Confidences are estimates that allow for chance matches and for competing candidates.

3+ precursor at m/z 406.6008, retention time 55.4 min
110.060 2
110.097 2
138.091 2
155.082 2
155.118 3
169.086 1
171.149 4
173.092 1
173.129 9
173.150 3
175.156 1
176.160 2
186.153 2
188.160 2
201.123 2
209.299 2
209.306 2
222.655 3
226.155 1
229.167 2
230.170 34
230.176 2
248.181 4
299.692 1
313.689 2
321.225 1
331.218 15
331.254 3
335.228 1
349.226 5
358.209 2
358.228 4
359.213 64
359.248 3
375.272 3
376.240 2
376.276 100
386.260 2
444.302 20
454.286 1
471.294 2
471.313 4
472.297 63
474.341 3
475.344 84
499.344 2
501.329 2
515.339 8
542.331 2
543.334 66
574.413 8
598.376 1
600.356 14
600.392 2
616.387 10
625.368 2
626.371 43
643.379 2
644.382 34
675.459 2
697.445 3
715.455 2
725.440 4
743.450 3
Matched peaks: int AT-18 = 155.08; int AT = 173.09; int TV-28 = 173.13; int TV = 201.12; intact tag = 230.17; a1 = 331.22; b1 = 359.21; y1-17 = 359.25; y1 = 376.28; a2 = 444.30; b2-18 = 454.29; b2 = 472.30; y2 = 475.34; a3 = 515.34; b3 = 543.33; y3 = 574.41; a4 = 616.39; b4-18 = 626.37; b4 = 644.38; y4 = 675.46; a5 = 715.46; b5-18 = 725.44; b5 = 743.45
Putative peptide: [TMT6plex]-EIATVVK[TMT6plex] [99%]
PTMs: a TMT 6/10/11-plex tag on the N-terminus and a TMT 6/10/11-plex tag on K7
Species: Homo sapiens
Stretches of unproven order: none

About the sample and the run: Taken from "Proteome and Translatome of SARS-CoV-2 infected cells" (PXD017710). The sample was obtained from Homo sapiens. Experimental condition: run type: fraction series; material: cells; fraction: 4. Proteins were digested with trypsin. The mass spectrometer used was Q Exactive HF, with HCD as the fragmentation method.